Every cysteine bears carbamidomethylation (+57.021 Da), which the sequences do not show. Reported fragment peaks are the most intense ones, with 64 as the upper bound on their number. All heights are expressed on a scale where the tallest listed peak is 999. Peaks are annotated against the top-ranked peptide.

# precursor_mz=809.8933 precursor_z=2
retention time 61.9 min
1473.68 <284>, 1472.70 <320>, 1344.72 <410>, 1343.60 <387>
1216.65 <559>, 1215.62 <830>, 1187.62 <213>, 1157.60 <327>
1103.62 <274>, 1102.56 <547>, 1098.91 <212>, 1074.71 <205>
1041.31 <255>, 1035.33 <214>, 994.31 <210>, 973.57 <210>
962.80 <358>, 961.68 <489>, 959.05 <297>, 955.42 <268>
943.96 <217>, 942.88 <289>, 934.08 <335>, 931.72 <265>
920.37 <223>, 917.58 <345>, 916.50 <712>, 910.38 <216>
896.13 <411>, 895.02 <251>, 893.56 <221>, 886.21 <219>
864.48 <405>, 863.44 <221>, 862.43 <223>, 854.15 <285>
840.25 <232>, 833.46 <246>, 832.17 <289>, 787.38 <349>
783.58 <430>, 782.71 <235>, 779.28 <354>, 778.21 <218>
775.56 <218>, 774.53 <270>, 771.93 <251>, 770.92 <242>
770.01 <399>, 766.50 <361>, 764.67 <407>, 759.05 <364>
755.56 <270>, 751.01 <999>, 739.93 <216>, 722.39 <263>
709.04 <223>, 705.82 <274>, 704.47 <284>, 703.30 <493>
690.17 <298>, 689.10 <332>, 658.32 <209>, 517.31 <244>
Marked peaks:
y4 517.31
y5 +W 703.30
y7 +EE 961.68
y9 +PV 1157.60
b5 658.32
b6 +E 787.38
b7 +E 916.50
b8 +W 1102.56
b9 +L 1215.62
b10 +Q 1343.60
b11 +E 1472.70
a9 1187.62
y5 isotope 704.47
b7 isotope 917.58
y7 isotope 962.80
b8 isotope 1103.62
b9 isotope 1216.65
b10 isotope 1344.72
b11 isotope 1473.68
Possible identities: {"(fo)-YNRPVEEWLQEK": "80%"}

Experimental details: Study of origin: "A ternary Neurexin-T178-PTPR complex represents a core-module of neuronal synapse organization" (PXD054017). Organisms in this study: Mus musculus and Rattus norvegicus. Conditions of this sample: material: brain membrane fraction; treatment: affinity purification with anti-NRX3; method: Orbitrap Elite, CID top10. Protein cleavage by trypsin. Fragmented by CID. The fragment scans are low resolution (about ±0.5 m/z).